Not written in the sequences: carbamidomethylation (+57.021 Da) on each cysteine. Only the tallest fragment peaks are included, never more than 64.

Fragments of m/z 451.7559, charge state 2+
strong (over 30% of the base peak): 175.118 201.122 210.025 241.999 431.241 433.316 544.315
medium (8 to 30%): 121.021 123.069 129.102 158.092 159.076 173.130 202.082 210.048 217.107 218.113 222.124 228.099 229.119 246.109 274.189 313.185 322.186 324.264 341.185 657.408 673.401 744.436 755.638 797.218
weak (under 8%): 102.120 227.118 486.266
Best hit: TGSLIGAAGR
Confidence: almost certain, 99%
Next best: -
Modified residues: none; Monoisotopic mass: 901.4981 Da; Mass error: -1.0 ppm; Explained intensity: 39%; Bonds covered: 5 of 9; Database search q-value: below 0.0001; Source protein: Nonaprenyl diphosphate synthase (grcC1, O06428); Neutral mass: 901.497 Da; Residues the ladder does not order: T1-G2, G6-G9
Identified fragments: 175.118 is y1 | 431.241 is y5 | 544.315 is y6 | 657.408 is y7 | 744.436 is y8 | 159.076 is b2 | 246.109 is b3 | 158.092 is y1-NH3 | 228.099 is b3-H2O | 341.185 is b4-H2O | 218.113 is a3 | 313.185 is internal IGAA

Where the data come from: Sample source (organism): Mycobacterium tuberculosis. Cells grown statically in Middlebrook 7H9 with OADC, bead-beating lysis, SDS/DTT, 1D SDS-PAGE, in-gel trypsin digestion (fractionated or total load), C18 cleanup; nano-LC C18 with Q Exactive HF, data-dependent top-25 HCD. Digested with trypsin.